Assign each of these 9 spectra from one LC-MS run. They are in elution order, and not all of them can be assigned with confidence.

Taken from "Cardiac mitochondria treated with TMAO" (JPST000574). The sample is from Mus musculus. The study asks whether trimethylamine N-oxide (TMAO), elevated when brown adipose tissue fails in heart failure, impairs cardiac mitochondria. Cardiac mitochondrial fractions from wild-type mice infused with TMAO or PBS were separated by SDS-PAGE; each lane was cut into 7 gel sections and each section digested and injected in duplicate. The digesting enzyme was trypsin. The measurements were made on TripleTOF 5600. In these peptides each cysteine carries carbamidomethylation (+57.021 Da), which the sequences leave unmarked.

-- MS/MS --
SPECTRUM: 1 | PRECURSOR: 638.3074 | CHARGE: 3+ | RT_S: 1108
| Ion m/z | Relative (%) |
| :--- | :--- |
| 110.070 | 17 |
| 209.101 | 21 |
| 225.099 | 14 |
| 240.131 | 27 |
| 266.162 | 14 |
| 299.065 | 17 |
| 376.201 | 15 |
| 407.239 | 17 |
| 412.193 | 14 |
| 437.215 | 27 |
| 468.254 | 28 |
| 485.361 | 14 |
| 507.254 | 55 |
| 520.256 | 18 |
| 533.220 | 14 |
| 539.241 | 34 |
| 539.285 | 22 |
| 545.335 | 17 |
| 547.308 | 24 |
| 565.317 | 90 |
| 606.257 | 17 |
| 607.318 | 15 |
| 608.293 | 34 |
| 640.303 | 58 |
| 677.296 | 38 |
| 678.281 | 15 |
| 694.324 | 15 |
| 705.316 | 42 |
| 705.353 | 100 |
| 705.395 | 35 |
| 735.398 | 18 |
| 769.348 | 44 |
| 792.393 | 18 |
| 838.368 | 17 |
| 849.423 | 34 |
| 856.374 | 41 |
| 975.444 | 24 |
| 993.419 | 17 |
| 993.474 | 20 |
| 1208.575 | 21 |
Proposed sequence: GLVHAEQGQGSGSPTGSSTR, probability 0.90
Explained peaks: 110.070 [imm H], 407.239 [b4], 437.215 [int. VHAE], 507.254 [y5], 607.318 [b6], 608.293 [y6], 705.353 [y7], 792.393 [b8], 975.444 [y11-H2O], 993.474 [y11], 1208.575 [b13]

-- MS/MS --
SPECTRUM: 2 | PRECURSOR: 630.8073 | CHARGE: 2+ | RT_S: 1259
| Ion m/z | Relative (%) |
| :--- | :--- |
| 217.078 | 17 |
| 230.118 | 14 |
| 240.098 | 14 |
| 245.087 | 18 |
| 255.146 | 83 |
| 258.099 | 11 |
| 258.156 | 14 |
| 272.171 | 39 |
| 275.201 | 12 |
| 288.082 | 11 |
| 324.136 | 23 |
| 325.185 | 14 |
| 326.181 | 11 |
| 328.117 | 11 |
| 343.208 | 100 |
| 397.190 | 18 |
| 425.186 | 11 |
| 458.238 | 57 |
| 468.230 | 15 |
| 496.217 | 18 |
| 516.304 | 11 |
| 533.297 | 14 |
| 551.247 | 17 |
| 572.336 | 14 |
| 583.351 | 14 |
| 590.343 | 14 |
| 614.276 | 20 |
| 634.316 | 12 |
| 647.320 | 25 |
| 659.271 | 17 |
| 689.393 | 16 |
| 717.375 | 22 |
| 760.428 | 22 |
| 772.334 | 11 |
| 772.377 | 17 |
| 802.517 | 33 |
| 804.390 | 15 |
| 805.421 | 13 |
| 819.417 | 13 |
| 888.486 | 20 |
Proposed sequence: DEQQINSAVEK, probability 0.90
Explained peaks: 217.078 [a2], 533.297 [y5], 614.276 [b5], 760.428 [y7], 888.486 [y8]

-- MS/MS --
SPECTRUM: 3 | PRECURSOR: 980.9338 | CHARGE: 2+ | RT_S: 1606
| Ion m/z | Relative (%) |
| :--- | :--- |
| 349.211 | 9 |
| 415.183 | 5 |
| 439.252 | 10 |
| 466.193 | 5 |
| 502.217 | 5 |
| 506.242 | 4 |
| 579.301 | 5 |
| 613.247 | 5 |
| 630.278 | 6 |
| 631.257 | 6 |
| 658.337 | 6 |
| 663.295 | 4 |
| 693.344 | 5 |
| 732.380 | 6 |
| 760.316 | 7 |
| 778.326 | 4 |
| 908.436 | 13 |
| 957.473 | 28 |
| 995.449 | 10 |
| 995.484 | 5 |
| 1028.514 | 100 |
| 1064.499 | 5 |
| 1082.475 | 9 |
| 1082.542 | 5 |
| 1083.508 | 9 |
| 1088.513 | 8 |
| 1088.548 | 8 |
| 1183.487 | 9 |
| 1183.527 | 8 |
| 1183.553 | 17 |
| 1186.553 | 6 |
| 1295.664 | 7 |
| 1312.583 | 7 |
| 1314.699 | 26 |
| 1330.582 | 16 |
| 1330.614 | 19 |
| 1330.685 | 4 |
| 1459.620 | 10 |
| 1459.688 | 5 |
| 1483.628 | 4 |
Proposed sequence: SENGLEFTSSGSANTETTK selected as M+1, probability 0.90
Explained peaks: 349.211 [y3], 579.301 [y5], 613.247 [b6-NH3], 630.278 [b6], 693.344 [y6], 760.316 [b7-NH3], 908.436 [y9], 995.449 [y10], 1064.499 [y11-H2O], 1082.475 [y11], 1183.553 [y12], 1312.583 [y13-H2O], 1330.614 [y13]

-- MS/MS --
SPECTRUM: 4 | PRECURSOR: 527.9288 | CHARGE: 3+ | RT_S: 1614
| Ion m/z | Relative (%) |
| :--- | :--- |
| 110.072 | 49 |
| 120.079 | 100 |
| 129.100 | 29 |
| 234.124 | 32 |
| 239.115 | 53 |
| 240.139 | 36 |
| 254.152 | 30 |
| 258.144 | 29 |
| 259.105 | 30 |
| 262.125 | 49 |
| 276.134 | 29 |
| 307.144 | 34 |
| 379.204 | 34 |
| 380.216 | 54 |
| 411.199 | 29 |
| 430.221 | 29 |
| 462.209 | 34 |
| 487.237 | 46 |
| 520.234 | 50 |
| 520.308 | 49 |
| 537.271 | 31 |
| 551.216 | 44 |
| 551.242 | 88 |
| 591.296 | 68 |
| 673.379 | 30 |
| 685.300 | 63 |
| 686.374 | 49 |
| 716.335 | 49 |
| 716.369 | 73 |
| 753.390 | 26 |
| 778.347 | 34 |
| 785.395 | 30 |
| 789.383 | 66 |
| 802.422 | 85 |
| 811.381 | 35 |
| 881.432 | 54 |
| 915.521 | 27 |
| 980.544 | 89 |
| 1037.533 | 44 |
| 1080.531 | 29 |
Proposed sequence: none found

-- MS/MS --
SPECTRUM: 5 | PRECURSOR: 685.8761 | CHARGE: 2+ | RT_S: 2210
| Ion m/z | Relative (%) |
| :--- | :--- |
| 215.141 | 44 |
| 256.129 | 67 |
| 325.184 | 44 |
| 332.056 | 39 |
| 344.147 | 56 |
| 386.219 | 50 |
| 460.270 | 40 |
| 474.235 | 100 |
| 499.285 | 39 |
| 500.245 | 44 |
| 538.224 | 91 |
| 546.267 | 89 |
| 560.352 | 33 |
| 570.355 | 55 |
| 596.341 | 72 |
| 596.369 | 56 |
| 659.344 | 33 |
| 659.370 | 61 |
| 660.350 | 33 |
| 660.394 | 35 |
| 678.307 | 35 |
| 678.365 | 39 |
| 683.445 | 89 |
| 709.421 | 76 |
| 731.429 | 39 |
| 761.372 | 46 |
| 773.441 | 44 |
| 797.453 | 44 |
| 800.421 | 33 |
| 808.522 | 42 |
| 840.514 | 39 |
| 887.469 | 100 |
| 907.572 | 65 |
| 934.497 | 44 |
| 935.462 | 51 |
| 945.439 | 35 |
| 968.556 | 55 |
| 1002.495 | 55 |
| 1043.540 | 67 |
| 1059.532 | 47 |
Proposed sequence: SPAFQLVELGPGR, probability 0.90
Explained peaks: 256.129 [b3], 386.219 [y4], 968.556 [y9]

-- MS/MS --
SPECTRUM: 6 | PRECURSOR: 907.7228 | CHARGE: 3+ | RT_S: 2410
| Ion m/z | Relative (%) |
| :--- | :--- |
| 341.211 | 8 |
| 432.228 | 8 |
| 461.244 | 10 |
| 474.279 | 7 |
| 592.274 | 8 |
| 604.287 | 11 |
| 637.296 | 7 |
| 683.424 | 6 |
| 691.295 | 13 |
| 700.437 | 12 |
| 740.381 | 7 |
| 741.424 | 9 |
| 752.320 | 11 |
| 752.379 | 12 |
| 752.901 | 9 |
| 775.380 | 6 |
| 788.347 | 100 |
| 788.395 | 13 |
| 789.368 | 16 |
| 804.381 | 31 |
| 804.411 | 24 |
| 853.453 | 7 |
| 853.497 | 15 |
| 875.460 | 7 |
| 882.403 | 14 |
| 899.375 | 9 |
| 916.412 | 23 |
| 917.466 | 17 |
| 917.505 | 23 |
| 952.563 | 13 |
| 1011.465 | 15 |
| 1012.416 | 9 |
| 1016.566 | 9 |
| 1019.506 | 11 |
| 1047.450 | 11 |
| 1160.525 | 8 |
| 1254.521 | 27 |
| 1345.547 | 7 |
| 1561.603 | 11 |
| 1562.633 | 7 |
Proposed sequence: MFTSGIDLM[+15.9949]DM[+15.9949]ASELMQPSGDDAAR, probability 0.90
Explained peaks: 432.228 [y4], 637.296 [b6], 691.295 [y7], 752.320 [b7], 788.347 [y8], 899.375 [y9-NH3], 916.412 [y9], 1047.450 [y10], 1160.525 [y11], 1345.547 [b12], 1561.603 [b14]

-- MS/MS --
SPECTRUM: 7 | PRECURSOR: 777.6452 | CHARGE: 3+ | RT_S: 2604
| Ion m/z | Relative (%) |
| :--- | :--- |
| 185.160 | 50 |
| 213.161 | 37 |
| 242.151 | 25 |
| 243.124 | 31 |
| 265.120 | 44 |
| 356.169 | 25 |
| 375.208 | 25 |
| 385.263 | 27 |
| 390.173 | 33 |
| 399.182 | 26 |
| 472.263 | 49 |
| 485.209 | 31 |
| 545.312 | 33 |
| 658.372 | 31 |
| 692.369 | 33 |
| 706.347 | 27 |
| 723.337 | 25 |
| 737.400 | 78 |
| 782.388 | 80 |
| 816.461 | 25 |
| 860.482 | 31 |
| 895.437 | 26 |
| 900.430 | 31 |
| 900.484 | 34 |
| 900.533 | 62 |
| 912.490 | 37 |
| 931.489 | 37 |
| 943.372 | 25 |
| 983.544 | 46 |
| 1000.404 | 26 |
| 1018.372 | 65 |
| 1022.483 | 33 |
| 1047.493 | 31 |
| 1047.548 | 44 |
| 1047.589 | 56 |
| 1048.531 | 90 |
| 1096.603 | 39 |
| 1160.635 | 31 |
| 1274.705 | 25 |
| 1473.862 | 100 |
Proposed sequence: unknown

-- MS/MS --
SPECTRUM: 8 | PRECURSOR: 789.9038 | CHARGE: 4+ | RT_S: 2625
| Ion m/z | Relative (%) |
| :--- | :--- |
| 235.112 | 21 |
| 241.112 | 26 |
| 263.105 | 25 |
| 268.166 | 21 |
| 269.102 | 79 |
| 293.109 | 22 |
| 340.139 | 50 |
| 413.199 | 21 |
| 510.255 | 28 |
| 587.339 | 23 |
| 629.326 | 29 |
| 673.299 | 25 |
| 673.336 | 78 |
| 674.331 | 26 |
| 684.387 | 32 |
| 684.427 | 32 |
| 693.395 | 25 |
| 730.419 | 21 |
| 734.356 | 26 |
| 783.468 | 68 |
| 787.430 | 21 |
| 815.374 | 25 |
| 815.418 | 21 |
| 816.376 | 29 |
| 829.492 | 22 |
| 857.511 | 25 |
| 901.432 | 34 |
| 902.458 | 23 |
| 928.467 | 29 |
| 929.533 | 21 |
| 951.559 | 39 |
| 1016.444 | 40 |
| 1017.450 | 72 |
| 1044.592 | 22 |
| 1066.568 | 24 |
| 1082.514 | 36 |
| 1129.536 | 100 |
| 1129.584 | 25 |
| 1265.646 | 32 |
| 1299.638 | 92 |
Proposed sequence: no confident match

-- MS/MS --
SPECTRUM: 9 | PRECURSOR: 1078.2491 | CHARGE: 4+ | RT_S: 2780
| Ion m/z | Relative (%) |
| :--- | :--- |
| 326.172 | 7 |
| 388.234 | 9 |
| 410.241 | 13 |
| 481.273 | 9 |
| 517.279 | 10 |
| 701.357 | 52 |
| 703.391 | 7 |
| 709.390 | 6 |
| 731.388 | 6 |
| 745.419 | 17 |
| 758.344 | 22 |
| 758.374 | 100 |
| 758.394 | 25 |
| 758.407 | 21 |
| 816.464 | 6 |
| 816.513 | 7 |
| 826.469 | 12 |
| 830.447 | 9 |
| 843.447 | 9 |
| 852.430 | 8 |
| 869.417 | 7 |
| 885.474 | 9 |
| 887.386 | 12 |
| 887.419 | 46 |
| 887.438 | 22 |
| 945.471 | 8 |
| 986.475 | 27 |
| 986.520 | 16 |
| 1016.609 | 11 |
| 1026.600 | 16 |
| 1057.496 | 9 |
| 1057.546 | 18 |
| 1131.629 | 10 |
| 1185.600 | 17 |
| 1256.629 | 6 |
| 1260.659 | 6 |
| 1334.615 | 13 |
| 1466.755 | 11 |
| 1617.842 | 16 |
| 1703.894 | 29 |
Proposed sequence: EMQENDASM[+15.9949]QNVVFDYLHATAFQGTPLAQAVEGPSENVR, probability 0.50; else EM[+15.9949]QENDASMQNVVFDYLHATAFQGTPLAQAVEGPSENVR, probability 0.40
Explained peaks (best match): 388.234 [y3], 410.241 [int. PLAQ], 517.279 [y4], 701.357 [y6], 758.374 [y7], 869.417 [y8-H2O], 887.419 [y8], 986.475 [y9], 1057.546 [y10], 1185.600 [y11], 1256.629 [y12], 1466.755 [y14]